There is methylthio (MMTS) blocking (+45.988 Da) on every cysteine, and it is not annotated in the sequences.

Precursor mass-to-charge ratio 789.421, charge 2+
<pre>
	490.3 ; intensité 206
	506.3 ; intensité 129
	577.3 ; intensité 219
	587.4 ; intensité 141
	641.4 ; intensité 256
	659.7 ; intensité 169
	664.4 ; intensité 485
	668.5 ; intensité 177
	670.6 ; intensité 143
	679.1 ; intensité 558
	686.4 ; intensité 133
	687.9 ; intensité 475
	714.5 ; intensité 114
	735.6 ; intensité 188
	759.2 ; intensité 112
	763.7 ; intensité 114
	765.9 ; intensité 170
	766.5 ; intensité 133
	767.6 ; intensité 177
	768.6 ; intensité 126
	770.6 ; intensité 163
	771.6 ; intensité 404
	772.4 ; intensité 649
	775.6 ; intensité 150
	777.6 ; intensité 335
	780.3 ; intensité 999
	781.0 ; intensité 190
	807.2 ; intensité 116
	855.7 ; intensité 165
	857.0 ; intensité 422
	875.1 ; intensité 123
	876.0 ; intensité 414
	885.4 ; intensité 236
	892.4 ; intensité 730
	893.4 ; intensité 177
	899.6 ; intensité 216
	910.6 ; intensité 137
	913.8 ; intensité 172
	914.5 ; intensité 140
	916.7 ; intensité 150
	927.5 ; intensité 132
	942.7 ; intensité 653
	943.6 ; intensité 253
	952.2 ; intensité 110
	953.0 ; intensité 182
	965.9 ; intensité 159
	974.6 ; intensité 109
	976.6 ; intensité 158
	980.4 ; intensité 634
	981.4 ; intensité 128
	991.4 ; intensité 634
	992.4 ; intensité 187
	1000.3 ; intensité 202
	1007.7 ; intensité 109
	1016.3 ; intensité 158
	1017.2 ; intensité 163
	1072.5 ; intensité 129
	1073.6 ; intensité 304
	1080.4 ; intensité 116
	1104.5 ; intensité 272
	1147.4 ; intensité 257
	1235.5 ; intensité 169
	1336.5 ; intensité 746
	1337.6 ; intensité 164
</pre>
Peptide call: IQTMLVDISADIMK
Confidence: confident
Alternative assignments: none found
Formula: C68H120N16O22S2 | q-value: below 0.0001 | Species: Bemisia tabaci | Observed mass: 1576.827 Da | Residues whose order the peaks leave open: I1-Q2, D11-K14
Annotated peaks: 506.3 = y4 | 577.3 = y5 | 664.4 = y6 | 777.6 = y7 | 892.4 = y8 | 991.4 = y9 | 1104.5 = y10 | 1235.5 = y11 | 1336.5 = y12 | 587.4 = b5 | 686.4 = b6 | 914.5 = b8 | 1072.5 = b10 | 780.3 = p-H2O^2 | 893.4 = y8 13C | 992.4 = y9 13C | 1337.6 = y12 13C

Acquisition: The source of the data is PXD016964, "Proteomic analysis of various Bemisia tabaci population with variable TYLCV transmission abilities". The specimen is from Bemisia tabaci. Sample conditions: material: whole adult insects; medium: cotton seedlings. Proteins were digested with trypsin. Measured on LTQ Orbitrap Velos. Fragment tolerance: 0.5 m/z.